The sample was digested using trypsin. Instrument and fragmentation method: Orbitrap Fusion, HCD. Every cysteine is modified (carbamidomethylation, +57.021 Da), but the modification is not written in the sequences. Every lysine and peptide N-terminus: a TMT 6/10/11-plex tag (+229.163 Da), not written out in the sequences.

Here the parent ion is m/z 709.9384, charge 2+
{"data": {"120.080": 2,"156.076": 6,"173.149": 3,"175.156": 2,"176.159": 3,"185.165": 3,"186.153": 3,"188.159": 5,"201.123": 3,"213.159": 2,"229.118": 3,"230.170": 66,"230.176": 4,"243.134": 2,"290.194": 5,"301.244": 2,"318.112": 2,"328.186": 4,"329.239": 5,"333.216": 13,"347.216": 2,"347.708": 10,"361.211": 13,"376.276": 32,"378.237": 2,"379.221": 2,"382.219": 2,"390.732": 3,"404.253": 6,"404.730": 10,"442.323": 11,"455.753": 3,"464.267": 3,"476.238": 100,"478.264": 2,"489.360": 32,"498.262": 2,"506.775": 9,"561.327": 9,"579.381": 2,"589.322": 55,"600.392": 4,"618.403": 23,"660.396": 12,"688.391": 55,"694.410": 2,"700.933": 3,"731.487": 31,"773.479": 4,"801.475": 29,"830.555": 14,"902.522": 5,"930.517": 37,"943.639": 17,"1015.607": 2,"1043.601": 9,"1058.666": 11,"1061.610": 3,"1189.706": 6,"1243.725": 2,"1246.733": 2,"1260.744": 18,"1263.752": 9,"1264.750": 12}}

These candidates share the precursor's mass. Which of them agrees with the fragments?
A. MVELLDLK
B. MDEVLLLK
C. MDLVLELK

Which one? C, MDLVLELK.

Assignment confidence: high, 99%
Peak identities: 476.238 b2+; 230.170 cleaved tag; 688.391 b4+; 589.322 b3+; 930.517 b6+; 489.360 y2+; 376.276 y1+; 731.487 y4+; 801.475 b5+; 618.403 y3+; 943.639 y6+; 830.555 y5+; 361.211 b1+; 333.216 a1+; 660.396 a4+; 1058.666 y7+; 561.327 a3+; 1043.601 b7+; 902.522 a6+; 600.392 y3-H2O+; 773.479 a5+; 328.186 int(DLV); 700.933 p-H2O++; 229.118 int(DL); 201.123 int(DL-CO); 185.165 int(LV-CO); 243.134 int(LE); 213.159 int(LV); 1015.607 a7+